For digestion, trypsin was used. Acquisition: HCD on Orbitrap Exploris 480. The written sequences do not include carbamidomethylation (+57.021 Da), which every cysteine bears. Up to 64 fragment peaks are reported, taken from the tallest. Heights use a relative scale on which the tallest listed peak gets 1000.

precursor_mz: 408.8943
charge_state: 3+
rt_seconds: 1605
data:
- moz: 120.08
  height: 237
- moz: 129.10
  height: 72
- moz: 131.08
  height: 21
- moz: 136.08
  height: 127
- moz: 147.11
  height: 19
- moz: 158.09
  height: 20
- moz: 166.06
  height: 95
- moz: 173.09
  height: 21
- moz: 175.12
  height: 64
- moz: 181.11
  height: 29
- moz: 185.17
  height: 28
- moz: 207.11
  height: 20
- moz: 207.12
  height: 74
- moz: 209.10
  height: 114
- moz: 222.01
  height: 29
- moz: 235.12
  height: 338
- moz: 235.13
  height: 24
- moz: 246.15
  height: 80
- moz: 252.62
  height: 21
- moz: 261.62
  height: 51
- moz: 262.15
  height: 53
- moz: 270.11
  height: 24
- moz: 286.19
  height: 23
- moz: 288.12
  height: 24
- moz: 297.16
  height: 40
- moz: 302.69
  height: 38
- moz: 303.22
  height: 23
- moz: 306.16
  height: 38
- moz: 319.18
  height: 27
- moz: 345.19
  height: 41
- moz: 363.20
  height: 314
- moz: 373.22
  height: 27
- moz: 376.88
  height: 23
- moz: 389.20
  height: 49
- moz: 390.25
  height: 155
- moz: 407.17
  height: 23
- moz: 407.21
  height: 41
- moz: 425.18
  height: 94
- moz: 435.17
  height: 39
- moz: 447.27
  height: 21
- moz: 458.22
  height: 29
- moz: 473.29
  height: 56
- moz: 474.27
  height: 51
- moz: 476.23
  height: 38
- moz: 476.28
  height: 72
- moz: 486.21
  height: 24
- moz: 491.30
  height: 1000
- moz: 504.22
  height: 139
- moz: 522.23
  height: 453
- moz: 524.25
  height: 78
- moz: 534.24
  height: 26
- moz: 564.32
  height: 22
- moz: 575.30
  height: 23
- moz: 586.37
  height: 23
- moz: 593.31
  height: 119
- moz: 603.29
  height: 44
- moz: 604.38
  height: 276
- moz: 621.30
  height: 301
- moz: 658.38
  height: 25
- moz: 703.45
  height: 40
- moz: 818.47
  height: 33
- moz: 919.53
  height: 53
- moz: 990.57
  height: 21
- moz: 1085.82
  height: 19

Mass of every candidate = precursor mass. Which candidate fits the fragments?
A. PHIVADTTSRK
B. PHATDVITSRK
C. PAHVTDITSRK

PHATDVITSRK, candidate B.

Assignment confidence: 99%
Matched peaks:
129.10 y1-H2O
147.11 y1
173.09 int(AT)
181.11 int(HA-CO)
207.12 a2
209.10 int(HA)
235.12 b2
246.15 y4++
252.62 b5-H2O++
261.62 b5++
270.11 int(ATD-H2O)
286.19 y2-NH3
288.12 int(ATD)
302.69 y5++
303.22 y2
306.16 b3
345.19 int(TSR)
373.22 y3-NH3
389.20 b4-H2O
390.25 y3
407.21 b4
425.18 int(HATD)
473.29 y4-H2O
474.27 y4-NH3
491.30 y4
504.22 b5-H2O
522.23 b5
586.37 y5-H2O
593.31 a6
603.29 b6-H2O
604.38 y5
621.30 b6
703.45 y6
818.47 y7
919.53 y8
990.57 y9